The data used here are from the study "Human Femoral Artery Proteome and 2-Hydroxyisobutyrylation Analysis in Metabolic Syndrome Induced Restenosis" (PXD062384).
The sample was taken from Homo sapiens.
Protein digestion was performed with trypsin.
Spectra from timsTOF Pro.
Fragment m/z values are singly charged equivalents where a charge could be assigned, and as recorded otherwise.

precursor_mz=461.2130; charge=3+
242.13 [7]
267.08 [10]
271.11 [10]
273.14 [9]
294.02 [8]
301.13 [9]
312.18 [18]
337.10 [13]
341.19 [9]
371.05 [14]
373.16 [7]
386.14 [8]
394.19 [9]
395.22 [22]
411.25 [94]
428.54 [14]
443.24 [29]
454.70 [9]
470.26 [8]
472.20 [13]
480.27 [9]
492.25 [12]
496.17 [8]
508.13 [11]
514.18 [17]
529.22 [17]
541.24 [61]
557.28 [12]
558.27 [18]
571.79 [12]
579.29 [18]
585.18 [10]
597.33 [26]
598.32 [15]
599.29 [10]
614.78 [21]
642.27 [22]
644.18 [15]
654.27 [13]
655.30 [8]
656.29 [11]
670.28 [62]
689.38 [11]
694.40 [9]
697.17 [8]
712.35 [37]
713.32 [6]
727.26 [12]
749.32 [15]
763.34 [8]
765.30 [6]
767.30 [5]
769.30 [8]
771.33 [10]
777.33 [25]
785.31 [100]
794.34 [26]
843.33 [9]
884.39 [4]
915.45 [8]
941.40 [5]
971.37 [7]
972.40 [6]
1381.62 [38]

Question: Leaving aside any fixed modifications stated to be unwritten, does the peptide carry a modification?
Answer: No modification to report.

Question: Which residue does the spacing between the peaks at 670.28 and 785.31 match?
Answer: Observed difference: 115.03. Matching residue: aspartate (D). Residue mass: 115.03.

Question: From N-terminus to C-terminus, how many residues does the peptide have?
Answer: 11 residues in total.

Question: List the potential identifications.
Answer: DRPGDEDWVHR
Estimated probability: 0.99

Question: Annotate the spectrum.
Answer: 785.31 -> b7, 411.25 -> y3, 670.28 -> b6, 541.24 -> b5, 1381.62 -> precursor, 712.35 -> y5, 597.33 -> y4, 312.18 -> y2, 514.18 -> int(PGDED), 341.19 -> a3, 767.30 -> b7-H2O

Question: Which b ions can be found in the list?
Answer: b5, b6 and b7.

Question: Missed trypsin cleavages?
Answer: The peptide contains none.

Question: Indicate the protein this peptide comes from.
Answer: Coiled-coil domain-containing protein 22 (CCDC22, O60826), residues 221 to 231.

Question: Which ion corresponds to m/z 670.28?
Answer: m/z 670.28 is due to b6, that is, the first 6 residues (DRPGDE), charge 1+.